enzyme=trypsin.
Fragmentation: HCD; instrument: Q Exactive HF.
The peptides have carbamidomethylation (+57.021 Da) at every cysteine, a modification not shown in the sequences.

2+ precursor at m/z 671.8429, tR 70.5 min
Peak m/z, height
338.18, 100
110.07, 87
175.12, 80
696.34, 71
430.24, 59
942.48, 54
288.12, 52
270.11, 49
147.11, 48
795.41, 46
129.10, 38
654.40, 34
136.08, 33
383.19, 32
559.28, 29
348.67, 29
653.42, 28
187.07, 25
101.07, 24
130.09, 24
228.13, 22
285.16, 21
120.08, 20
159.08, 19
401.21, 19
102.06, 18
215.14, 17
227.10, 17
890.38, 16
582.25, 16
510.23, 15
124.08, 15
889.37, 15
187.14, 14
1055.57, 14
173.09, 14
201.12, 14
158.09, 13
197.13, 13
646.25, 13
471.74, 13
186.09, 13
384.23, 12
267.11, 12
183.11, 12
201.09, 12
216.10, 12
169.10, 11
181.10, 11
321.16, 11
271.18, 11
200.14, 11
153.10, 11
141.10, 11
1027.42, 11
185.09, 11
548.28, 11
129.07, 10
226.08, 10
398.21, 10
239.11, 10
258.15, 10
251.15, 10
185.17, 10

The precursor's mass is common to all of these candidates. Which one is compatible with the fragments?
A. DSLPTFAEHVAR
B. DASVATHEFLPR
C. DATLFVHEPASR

Answer: C
Totals of matched b and y ions: 1 for A, 2 for B and 14 for C.

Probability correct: 0.99
Matched peaks:
m/z 110.07: imm. H
m/z 175.12: y1
m/z 696.34: y6
m/z 430.24: y4
m/z 942.48: y8
m/z 288.12: b3
m/z 270.11: b3-H2O
m/z 795.41: y7
m/z 383.19: b4-H2O
m/z 559.28: y5
m/z 348.67: y6 2+
m/z 187.07: b2
m/z 120.08: imm. F
m/z 159.08: a2
m/z 401.21: b4
m/z 102.06: imm. E
m/z 215.14: internal TL
m/z 227.10: internal EP
m/z 187.14: internal TL-CO
m/z 1055.57: y9
m/z 173.09: internal AT
m/z 158.09: y1-NH3
m/z 197.13: internal TL-H2O
m/z 471.74: y8 2+
m/z 267.11: internal HE
m/z 169.10: internal PA
m/z 141.10: internal PA-CO
m/z 548.28: b5
m/z 398.21: y7 2+
m/z 239.11: internal HE-CO